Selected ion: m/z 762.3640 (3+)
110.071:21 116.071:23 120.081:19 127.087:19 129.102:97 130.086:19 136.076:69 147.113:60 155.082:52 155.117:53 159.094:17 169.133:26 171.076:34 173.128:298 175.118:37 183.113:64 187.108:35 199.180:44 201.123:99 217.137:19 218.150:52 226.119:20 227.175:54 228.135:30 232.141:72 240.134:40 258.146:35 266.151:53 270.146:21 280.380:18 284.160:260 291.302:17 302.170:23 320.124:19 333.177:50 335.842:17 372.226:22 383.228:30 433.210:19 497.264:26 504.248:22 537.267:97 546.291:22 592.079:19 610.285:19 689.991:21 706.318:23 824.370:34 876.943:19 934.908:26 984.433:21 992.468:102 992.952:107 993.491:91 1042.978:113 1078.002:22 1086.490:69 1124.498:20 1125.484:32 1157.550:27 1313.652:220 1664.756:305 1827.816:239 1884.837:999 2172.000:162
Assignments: no assignments
Peptide candidates: no peptide assigned

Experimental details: The sample was digested using trypsin. Spectra were acquired on Q Exactive. Charge deconvolution was applied to those fragments whose charge was readable.